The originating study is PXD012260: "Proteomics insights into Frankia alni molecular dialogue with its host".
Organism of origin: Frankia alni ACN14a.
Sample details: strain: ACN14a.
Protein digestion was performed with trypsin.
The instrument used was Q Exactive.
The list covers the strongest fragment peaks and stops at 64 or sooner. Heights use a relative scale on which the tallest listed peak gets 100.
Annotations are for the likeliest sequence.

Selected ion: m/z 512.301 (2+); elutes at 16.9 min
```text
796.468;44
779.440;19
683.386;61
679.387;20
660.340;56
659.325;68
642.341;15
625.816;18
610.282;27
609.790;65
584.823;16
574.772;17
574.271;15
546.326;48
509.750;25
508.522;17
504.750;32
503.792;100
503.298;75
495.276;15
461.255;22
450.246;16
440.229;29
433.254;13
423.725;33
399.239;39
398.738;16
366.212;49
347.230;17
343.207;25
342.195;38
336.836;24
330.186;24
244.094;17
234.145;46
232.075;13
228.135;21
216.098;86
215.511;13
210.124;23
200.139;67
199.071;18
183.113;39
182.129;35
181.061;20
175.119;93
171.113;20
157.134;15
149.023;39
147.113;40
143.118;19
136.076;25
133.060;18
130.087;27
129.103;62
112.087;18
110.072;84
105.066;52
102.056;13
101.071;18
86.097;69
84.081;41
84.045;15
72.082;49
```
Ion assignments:
prec-NH3++: 503.792
imm H: 110.072
prec-H2O++: 503.298
imm L/I: 86.097
a2: 200.139
y1-H2O: 129.103
y6: 683.386
imm V: 72.082
y5: 546.326
y2: 234.145
y7: 796.468
imm K-NH3: 84.081
y1: 147.113
y6++: 342.195
y1-NH3: 130.087
b6-H2O++: 330.186
b2-H2O: 210.124
b4-NH3: 461.255
b2: 228.135
y7-NH3: 779.440
a1: 101.071
y3: 347.230
internal LHAQ: 450.246
y7++: 398.738
imm Q-NH3: 84.045
ID: QVLHAQLSK, probability 99%
PTMs: none; Molecular formula: C45H78N14O13; Theoretical neutral mass: 1022.5873 Da; Explained intensity: 47%; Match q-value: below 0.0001; Protein: ATP-dependent helicase (FRAAL3782, Q0RJ87); Residues: 563-571; Observed mass: 1022.587 Da; Order not fixed by the main ion series: Q1-V2, A5-Q6